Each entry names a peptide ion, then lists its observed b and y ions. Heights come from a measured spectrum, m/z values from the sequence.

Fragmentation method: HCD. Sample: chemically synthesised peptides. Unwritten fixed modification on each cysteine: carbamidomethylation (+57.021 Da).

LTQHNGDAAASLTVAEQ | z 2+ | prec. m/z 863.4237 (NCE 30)
147.076 100 y1
276.119 26 y2
347.156 30 y3
446.225 15 y4
480.257 5 b4
490.233 12 b10²⁺
533.749 28 b11²⁺
547.272 10 y5
594.299 11 b5
640.815 20 b13²⁺
766.348 14 b7
837.385 20 b8
908.422 34 b9
979.459 50 b10
1066.491 17 b11
1179.575 13 b12
1280.623 7 b13
1379.691 10 b14
1450.729 13 b15
1579.771 7 b16

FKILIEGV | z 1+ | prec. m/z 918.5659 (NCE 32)
118.086 5 y1
276.171 88 b2
304.150 13 y3
389.255 100 b3
417.234 4 y4
502.339 82 b4
530.318 6 y5
615.423 45 b5
643.403 5 y6
744.465 22 b6
801.487 7 b7

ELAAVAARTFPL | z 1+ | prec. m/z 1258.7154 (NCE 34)
229.155 57 y2
243.134 19 b2
314.171 52 b3
376.223 13 y3
385.208 100 b4
484.277 64 b5
555.314 49 b6
626.351 20 b7
633.372 18 y5
704.409 16 y6
775.446 16 y7
782.452 79 b8
874.515 9 y8
883.500 29 b9
945.552 9 y9
1016.589 16 y10
1030.568 34 b10
1127.621 25 b11
1129.673 64 y11

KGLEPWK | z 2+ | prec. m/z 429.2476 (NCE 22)
147.113 34 y1
186.124 2 b2
299.208 2 b3
333.192 4 y2
428.250 20 b4
430.245 42 y3
525.303 4 b5
559.287 5 y4
672.372 8 y5
711.382 35 b6
729.393 100 y6

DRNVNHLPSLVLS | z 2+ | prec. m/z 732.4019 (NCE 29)
106.050 2 y1
110.071 2 imm(H)
219.134 9 y2
368.678 15 b6²⁺
425.220 29 b7²⁺
473.746 6 b8²⁺
485.247 2 b4
517.262 37 b9²⁺
573.804 70 b10²⁺
599.290 5 b5
615.371 20 y6
623.339 100 b11²⁺
674.888 2 y12²⁺
679.881 29 b12²⁺
728.455 4 y7
736.349 15 b6
849.433 74 b7
865.514 1 y8
1033.517 2 b9
1146.601 5 b10
1245.670 5 b11

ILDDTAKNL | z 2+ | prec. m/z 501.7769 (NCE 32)
132.102 6 y1
227.175 46 b2
246.145 30 y2
342.202 11 b3
374.240 44 y3
445.277 19 y4
546.325 17 y5
661.352 22 y6
776.378 100 y7
871.452 16 b8
889.463 41 y8

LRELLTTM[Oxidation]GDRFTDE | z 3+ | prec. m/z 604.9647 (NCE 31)
148.060 65 y1
256.663 2 b4²⁺
263.087 54 y2
270.192 4 b2
313.205 3 b5²⁺
363.729 12 b6²⁺
364.135 8 y3
399.235 7 b3
414.253 2 b7²⁺
420.180 7 y7²⁺
493.698 11 y8²⁺
511.203 3 y4
512.319 37 b4
544.222 9 y9²⁺
594.745 1 y10²⁺
625.403 70 b5
651.845 21 b11²⁺
667.305 11 y5
725.380 13 b12²⁺
726.451 42 b6
775.903 33 b13²⁺
782.332 11 y6
827.499 22 b7
833.417 60 b14²⁺
839.353 100 y7
974.534 2 b8
986.388 38 y8
1087.436 11 y9
1146.582 1 b10
1188.484 3 y10